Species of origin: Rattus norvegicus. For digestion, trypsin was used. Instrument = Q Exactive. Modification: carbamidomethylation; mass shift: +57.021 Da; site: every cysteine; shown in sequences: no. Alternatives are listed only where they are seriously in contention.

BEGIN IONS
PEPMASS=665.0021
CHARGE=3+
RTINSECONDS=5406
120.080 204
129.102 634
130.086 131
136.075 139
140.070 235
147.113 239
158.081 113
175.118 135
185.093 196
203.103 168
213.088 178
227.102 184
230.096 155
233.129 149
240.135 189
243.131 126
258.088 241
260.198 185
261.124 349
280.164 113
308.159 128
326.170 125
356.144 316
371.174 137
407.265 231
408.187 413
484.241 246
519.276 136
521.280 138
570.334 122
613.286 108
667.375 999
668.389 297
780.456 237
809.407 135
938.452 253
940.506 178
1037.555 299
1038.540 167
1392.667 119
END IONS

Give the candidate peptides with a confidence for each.
ETLEKPEEPCLPYFLK
Reliability: very strong
Alternatives: none close

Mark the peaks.
667.375 y_5+
129.102 y_1-H2O+
261.124 PY internal
356.144 PEE internal
1037.555 y_8+
938.452 b_8-H2O+
484.241 EKPE internal
258.088 PC internal
147.113 y_1+
780.456 y_6+
407.265 y_3+
120.080 Imm-F
260.198 y_2+
227.102 PE internal
940.506 y_7+
213.088 b_2-H2O+
203.103 a_2+
230.096 PC-CO internal
233.129 PY-CO internal
136.075 Imm-Y
371.174 PCL internal
519.276 y_8++
809.407 b_7-H2O+
130.086 y_1-NH3+
243.131 LE internal
326.170 b_3-H2O+
570.334 y_4+
1392.667 y_11+

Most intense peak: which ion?
mz=667.375; ion=y_5+; description=the last 5 residues (PYFLK), charge 1+

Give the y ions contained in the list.
y1, y2, y3, y4, y5, y6, y7, y8 and y11.

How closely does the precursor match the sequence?
Compared with the calculated m/z (665.0044), the error amounts to -3.5 ppm.